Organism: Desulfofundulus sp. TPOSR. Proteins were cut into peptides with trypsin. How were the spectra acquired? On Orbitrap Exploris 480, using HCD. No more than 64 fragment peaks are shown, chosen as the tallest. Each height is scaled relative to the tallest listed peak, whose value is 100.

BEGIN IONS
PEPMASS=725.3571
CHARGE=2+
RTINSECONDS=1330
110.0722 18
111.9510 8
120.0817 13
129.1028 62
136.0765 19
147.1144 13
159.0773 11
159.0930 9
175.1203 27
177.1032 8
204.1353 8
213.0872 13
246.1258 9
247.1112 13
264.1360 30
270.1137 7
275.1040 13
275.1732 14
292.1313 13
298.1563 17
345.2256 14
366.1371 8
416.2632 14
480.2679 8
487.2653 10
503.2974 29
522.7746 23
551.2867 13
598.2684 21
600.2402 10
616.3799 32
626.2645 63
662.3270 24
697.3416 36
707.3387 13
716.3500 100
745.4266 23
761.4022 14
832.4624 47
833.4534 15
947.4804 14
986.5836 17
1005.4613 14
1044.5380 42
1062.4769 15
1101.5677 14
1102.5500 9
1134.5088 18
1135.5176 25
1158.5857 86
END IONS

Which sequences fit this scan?
QYGGPDSELSAAVR - 0.99

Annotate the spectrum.
ion	m/z
Y immonium	136.0765
SA internal	159.0773
y1	175.1203
PD internal	213.0872
a2	264.1360
b2-NH3	275.1040
b2	292.1313
y3	345.2256
y4	416.2632
y5	503.2974
y10 2+	522.7746
y11 2+	551.2867
b6-H2O	600.2402
y6	616.3799
p-H2O 2+	716.3500
y7	745.4266
y8	832.4624
y9	947.4804
y10	1044.5380
y11	1101.5677
y12	1158.5857

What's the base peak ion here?
The m/z 716.3500 peak is p-H2O 2+, meaning the whole peptide after loss of water.

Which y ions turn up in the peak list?
y1, y3, y4, y5, y6, y7, y8, y9, y10, y11 and y12.

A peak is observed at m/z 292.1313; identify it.
m/z 292.1313 is due to b2, that is, the first 2 residues (QY), charge 1+.

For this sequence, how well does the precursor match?
m/z (calc) = 725.3521; error = +6.9 ppm.